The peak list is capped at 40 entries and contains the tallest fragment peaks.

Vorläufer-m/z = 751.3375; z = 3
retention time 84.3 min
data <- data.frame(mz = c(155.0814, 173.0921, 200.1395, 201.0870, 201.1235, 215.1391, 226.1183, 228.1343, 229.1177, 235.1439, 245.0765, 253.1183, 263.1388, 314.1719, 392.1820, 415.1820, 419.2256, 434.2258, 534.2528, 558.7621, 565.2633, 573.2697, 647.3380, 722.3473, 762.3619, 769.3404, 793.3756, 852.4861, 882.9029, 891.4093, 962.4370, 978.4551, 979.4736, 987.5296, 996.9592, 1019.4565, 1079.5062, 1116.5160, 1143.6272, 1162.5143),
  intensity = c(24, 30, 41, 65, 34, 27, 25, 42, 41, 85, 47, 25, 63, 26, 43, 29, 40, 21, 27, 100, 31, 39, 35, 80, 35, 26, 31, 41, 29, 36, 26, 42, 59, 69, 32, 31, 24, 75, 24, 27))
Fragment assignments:
* 173.0921 = y3-H2O++
* 434.2258 = y4
* 565.2633 = y5
* 793.3756 = y7
* 978.4551 = y9
* 1079.5062 = y10
Putative IDs:
1. APNDSPFSLDETGQDIMATDK (90%)
Mods: none
Theoretical neutral mass: 2250.9951 Da
Bond coverage: 5 of 20
From protein: Uncharacterized protein (GL50803_0016367, A8BMR5)
Residues: 346-366
Organism: Giardia intestinalis
Observed mass: 2250.991 Da
Residues whose order the peaks leave open: A1-E11, G13-Q14, D15-I16, A18-K21

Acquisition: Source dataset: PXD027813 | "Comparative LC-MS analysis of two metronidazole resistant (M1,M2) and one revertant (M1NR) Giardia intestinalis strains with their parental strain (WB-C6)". The sample comes from Giardia lamblia ATCC 50803. Experimental condition: material: trophozoite cells; medium: TYI-S-33; strain: WB-C6; genotype: parental, metronidazole sensitive. Cleavage enzyme: trypsin. Instrument used: Q Exactive Plus. Fragmentation used: HCD.